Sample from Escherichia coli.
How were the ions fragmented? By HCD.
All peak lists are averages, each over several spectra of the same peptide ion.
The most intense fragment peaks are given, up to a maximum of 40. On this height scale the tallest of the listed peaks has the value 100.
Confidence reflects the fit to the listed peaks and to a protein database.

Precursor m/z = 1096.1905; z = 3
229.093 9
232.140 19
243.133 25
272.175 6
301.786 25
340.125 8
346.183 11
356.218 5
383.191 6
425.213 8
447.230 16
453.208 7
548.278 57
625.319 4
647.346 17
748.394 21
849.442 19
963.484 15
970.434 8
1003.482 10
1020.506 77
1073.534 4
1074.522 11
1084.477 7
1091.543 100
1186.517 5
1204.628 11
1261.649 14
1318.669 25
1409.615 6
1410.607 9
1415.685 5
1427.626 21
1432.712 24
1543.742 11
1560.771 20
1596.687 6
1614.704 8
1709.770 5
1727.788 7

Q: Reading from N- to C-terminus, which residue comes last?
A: Residue: arginine (R).

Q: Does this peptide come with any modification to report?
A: No, nothing to report.

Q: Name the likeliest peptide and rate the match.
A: LELGPDSEENTGGQWIQNGGIAGNTTVTTNGR 0.99

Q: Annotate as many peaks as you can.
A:
- internal-NGG, 229.093
- y2, 232.140
- b2, 243.133
- y3, 346.183
- b3, 356.218
- internal-LGPD, 383.191
- y4, 447.230
- y5, 548.278
- b6, 625.319
- y6, 647.346
- y7, 748.394
- y8, 849.442
- y9, 963.484
- b9, 970.434
- y10-NH3, 1003.482
- y10, 1020.506
- y11-H2O, 1073.534
- y11-NH3, 1074.522
- b10, 1084.477
- y11, 1091.543
- y12, 1204.628
- y13, 1261.649
- y14, 1318.669
- b14-H2O, 1409.615
- b14-NH3, 1410.607
- y15-NH3, 1415.685
- b14, 1427.626
- y15, 1432.712
- y16-NH3, 1543.742
- y16, 1560.771
- b15-NH3, 1596.687
- b16-NH3, 1709.770

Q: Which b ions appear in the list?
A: b2, b3, b6, b9, b10 and b14.